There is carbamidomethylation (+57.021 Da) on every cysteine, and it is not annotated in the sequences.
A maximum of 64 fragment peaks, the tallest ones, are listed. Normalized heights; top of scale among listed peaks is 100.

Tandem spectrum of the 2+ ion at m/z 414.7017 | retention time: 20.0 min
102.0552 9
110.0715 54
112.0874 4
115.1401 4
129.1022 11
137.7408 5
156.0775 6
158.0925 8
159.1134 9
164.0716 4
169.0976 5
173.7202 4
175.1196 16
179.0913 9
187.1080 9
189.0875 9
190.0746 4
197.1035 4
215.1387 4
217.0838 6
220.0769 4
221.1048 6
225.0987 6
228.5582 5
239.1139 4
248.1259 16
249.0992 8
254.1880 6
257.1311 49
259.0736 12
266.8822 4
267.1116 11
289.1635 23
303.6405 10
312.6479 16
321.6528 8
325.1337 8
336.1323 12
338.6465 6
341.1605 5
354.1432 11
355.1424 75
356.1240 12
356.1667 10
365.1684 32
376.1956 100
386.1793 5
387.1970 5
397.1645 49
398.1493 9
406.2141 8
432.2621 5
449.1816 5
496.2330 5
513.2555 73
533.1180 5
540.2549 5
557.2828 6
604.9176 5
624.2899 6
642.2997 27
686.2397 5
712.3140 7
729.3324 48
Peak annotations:
y1 +R: 175.1196
y3 +GG: 289.1635
y4 +S: 376.1956
y5 +H: 513.2555
y5 2+: 257.1311
y6 +E: 642.2997
y6 2+: 321.6528
y7 +S: 729.3324
y7 2+: 365.1684
b2 +VS: 187.1080
y1-NH3: 158.0925
y5-NH3: 496.2330
y5-H2O 2+: 248.1259
y6-H2O: 624.2899
y6-H2O 2+: 312.6479
y7-H2O 2+: 356.1667
b2-H2O: 169.0976
a2: 159.1134
int SE-CO: 189.0875
int HS-CO: 197.1035
int SE: 217.0838
int HS: 225.0987
int EH-CO: 239.1139
int EH-H2O: 249.0992
int EH: 267.1116
int SEH-H2O: 336.1323
int SEH: 354.1432
immonium E: 102.0552
immonium H: 110.0715
immonium R-NH3: 112.0874
Top hit: VSEHSGGR
Estimated confidence: firm, 99%
Mods: none
Elemental formula: C32H53N13O13
Error: +0.3 ppm
Matched intensity: 65%
Bonds covered: 6 of 7
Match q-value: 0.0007
Protein match: Thioredoxin domain-containing protein 5 (TXNDC5, Q8NBS9)
Protein positions: 408-415
Taxon: Homo sapiens
Residues whose order the peaks leave open: none

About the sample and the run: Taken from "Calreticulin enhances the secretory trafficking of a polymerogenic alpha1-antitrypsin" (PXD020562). Sampled organism(s): Homo sapiens. The sample: strain: Huh7.5; material: hepatoma cells; treatment: transfected with eYFP-ATZ; extract: GFP-Trap pull-down of eYFP-ATZ. The digesting enzyme was trypsin. Fragmentation | HCD.